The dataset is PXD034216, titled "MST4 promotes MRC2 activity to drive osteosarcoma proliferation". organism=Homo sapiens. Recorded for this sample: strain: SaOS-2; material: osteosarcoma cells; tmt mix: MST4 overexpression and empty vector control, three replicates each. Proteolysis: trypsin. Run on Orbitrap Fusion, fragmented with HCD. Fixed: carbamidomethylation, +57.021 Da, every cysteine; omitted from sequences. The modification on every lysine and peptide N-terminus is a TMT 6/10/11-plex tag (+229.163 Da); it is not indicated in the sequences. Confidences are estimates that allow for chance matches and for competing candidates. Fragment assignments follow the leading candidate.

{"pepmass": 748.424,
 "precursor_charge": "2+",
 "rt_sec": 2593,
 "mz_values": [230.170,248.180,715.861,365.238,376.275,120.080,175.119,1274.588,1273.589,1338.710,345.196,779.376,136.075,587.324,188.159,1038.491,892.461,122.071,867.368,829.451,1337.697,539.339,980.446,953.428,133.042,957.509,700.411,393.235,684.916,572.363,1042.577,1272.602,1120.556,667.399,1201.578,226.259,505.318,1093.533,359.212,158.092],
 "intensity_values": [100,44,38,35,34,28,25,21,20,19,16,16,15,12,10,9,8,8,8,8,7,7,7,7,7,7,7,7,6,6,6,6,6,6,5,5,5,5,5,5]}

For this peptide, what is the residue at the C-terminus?
Lysine [K].

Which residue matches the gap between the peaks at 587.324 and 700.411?
Between the peaks lies a gap of 113.087, matching leucine or isoleucine (L/I), for which the residue mass is 113.084.

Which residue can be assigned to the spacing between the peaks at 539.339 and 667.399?
The match is glutamine (Q): gap 128.060, residue mass 128.059.

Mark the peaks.
136.075 (imm(Y)); 230.170 (intact tag); 345.196 (b1); 376.275 (y1); 539.339 (y2); 587.324 (b3); 667.399 (y3); 700.411 (b4); 829.451 (b5); 957.509 (b6)

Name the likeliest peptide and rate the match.
DLELEQYK
Certainty: 99%

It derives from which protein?
Cytoplasmic dynein 2 light intermediate chain 1 (DYNC2LI1, Q8TCX1), residues 330 to 337.

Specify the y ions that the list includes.
y1, y2 and y3.

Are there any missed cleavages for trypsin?
No.

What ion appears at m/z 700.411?
The m/z 700.411 peak is b4, meaning the first 4 residues (DLEL), charge 1+.